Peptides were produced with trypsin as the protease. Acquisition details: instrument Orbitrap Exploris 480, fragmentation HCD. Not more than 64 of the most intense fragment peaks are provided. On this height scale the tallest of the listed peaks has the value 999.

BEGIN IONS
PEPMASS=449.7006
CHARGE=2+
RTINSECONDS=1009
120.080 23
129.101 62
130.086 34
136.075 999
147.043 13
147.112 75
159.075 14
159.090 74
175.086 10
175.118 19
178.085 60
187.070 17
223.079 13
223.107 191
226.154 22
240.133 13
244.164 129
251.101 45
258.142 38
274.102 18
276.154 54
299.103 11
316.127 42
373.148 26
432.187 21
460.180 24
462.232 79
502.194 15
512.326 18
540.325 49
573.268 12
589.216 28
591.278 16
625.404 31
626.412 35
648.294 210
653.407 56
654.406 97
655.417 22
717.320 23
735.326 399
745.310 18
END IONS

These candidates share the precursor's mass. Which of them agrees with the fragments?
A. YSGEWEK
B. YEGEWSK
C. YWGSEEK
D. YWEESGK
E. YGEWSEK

Candidate A: YSGEWEK. b and y ion matches: 7 for A, 2 for B, 3 for C, 2 for D and 3 for E.

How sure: 99%
Labelled peaks:
| m/z | ion |
|---|---|
| 147.112 | y1+ |
| 276.154 | y2+ |
| 462.232 | y3+ |
| 591.278 | y4+ |
| 648.294 | y5+ |
| 735.326 | y6+ |
| 251.101 | b2+ |
| 129.101 | y1-H2O+ |
| 130.086 | y1-NH3+ |
| 258.142 | y2-H2O+ |
| 573.268 | y4-H2O+ |
| 717.320 | y6-H2O+ |
| 223.107 | a2+ |
| 159.075 | int GE-CO |
| 187.070 | int GE |
| 274.102 | int SGE |
| 316.127 | int EW |
| 373.148 | int GEW |
| 460.180 | int SGEW |
| 502.194 | int GEWE |
| 136.075 | imm. Y |
| 159.090 | imm. W |